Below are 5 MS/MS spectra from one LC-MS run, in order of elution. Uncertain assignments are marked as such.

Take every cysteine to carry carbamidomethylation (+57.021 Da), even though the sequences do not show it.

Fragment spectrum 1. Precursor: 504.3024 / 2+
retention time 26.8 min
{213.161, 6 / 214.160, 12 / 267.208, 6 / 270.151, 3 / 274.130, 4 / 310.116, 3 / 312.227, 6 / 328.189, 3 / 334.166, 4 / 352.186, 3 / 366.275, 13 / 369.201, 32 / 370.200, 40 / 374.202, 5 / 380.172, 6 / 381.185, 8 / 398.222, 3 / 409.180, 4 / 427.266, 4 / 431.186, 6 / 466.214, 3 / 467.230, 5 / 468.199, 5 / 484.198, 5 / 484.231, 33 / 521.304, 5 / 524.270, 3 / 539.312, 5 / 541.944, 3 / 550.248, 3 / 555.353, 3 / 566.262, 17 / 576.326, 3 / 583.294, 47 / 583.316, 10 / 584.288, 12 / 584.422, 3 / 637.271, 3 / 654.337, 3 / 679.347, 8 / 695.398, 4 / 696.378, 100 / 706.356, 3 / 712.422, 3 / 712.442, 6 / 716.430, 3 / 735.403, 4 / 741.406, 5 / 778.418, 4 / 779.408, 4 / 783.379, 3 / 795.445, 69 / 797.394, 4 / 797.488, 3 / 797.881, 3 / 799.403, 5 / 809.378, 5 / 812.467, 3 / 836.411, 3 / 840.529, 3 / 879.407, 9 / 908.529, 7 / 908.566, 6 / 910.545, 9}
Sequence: VLVLVDGHR
Conf.: 99%
Mods: none
Precursor neutral mass: 1006.590 Da
Peak annotations:
369.201: y3
484.231: y4
583.294: y5
696.378: y6
795.445: y7
398.222: y7^2+
908.529: y8
213.161: b2
312.227: b3
466.214: y4-18
566.262: y5-17
679.347: y6-17
778.418: y7-17
310.116: internal DGH
328.189: internal LVD
409.180: internal VDGH

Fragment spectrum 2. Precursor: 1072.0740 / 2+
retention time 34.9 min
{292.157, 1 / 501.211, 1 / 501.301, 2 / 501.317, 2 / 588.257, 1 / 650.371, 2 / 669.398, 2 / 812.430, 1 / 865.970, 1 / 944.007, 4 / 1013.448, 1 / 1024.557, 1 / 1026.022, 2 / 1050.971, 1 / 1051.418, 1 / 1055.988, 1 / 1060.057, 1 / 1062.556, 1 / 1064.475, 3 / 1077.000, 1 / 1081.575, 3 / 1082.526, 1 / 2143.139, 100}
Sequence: AGQPPVVYLHGGPGGSAVGGLPR
Conf.: 60%
Precursor neutral mass: 2142.133 Da
Peak annotations:
669.398: y7
1024.557: y12
1081.575: y13
944.007: y20^2+
812.430: b8
1062.556: b10
2143.139: prec

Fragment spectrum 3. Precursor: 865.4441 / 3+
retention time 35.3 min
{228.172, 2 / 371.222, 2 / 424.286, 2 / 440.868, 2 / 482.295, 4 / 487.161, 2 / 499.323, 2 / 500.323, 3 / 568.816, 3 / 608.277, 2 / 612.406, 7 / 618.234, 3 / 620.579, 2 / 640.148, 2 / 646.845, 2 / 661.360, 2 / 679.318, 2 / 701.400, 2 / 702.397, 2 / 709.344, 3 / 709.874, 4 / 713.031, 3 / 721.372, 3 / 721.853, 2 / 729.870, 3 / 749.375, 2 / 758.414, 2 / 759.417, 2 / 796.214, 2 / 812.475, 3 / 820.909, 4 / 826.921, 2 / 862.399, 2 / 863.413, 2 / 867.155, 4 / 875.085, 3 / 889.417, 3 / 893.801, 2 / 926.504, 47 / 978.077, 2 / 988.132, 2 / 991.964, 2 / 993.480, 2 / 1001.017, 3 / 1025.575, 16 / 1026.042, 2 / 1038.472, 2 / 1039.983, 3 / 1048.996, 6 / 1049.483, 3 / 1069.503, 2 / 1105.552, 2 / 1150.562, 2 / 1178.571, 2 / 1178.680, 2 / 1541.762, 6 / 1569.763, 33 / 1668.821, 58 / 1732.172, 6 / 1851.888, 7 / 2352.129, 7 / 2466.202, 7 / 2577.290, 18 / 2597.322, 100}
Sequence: KLGSLIMSCADQHQVPAGGALAVDR
Conf.: 90%
Mods: only the fixed ones
Precursor neutral mass: 2593.310 Da
Peak annotations:
701.400: y7
758.414: y8
926.504: y10
1025.575: y11
709.874: y14^2+
1851.888: y18
991.964: y19^2+
2466.202: y24
499.323: b5
612.406: b6
1569.763: b14
1668.821: b15
568.816: y12-17^2+
1039.983: y20-17^2+
482.295: b5-17
812.475: b8-18
1541.762: a14

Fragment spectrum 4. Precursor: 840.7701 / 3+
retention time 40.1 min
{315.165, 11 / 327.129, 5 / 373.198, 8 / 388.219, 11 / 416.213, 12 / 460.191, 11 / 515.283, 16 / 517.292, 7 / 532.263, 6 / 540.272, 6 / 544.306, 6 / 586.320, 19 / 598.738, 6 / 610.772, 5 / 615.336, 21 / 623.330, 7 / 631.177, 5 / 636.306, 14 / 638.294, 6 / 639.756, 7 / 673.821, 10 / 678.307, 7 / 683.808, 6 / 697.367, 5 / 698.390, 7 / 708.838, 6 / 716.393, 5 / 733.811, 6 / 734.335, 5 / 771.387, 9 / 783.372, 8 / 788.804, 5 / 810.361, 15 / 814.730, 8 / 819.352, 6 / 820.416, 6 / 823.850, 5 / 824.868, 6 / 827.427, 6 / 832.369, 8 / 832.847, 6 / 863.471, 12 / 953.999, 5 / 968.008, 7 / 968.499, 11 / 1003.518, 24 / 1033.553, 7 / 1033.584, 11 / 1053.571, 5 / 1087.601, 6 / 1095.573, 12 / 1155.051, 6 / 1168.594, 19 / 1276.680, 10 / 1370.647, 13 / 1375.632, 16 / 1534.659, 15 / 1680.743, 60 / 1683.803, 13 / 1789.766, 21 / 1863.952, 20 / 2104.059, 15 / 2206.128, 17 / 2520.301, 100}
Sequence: GKETVAALNETMEIGLFTAKPGDK
Conf.: 90%
Mods: none
Precursor neutral mass: 2519.288 Da
Peak annotations:
544.306: y5
615.336: y6
716.393: y7
863.471: y8
1033.553: y10
517.292: y10^2+
1863.952: y17
968.008: y18^2+
1003.518: y19^2+
2206.128: y21
315.165: b3
416.213: b4
515.283: b5
586.320: b6
698.390: y7-18
820.416: b16-18^2+
388.219: a4
2520.301: prec

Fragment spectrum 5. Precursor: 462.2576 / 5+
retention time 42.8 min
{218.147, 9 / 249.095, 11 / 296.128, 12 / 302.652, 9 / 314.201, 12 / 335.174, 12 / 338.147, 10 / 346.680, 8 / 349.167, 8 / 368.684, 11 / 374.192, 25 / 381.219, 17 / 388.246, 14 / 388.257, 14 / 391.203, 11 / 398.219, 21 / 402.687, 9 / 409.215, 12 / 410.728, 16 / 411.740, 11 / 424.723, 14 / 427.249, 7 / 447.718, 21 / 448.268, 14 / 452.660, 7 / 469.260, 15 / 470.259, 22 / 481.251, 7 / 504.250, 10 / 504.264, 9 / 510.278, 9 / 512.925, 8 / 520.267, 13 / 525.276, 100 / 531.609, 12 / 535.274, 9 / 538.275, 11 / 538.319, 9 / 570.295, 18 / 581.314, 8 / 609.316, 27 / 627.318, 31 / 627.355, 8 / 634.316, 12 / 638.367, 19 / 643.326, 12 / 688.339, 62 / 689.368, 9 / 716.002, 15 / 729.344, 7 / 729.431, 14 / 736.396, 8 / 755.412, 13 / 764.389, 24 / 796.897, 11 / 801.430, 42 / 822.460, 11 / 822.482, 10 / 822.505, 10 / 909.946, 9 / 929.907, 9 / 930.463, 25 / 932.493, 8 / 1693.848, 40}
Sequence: TGHLFAHELYGVRPDIIAVAK
Conf.: 90%
Mods: none
Precursor neutral mass: 2306.252 Da
Peak annotations:
218.147: y2
388.257: y4
409.215: b4
627.318: b6
764.389: b7
1693.848: b15
391.203: b4-18
538.275: b5-18
609.316: b6-18

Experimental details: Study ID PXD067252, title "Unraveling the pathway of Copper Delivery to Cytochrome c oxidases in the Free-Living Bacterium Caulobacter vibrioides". The biological source of the sample is Caulobacter vibrioides NA1000. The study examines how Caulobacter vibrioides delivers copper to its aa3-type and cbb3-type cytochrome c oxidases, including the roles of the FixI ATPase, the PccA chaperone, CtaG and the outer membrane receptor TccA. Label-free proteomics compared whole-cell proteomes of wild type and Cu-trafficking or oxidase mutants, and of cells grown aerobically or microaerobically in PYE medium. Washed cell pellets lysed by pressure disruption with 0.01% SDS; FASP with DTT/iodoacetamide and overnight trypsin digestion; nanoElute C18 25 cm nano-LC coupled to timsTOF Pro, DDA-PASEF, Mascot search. Experimental condition: strain: NA1000; material: whole cells. The digestion used trypsin. MS instrument: timsTOF Pro.